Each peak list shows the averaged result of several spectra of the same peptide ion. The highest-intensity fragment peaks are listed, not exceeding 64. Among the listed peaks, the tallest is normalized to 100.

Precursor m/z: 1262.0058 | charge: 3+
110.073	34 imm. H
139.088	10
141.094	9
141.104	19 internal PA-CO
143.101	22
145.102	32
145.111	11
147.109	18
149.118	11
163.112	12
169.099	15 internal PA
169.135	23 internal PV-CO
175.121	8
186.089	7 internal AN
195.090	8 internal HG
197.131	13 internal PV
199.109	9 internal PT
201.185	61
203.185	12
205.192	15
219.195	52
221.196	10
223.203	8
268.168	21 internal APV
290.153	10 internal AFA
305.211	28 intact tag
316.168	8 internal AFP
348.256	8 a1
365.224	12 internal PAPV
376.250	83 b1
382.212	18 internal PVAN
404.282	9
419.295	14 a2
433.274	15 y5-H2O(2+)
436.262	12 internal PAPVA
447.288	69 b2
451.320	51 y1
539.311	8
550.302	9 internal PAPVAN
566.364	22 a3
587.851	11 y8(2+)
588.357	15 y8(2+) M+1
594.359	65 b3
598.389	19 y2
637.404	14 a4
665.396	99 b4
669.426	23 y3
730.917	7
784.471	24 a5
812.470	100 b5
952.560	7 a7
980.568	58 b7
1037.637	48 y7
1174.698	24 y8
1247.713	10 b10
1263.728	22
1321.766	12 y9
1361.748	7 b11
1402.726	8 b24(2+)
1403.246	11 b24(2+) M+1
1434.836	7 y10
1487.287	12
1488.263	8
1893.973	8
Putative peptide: (itraq8)-AAFAFPAPVANVESDVGC(cam)LELFHGPTLAFK(itraq8)
Est. probability: 99%
Monoisotopic mass: 3782.9956 Da; Bonds covered: 16 of 29; Protein match: Threonine synthase (thrC, P00934)

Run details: Sample origin: Escherichia coli. Method used for fragmentation: HCD.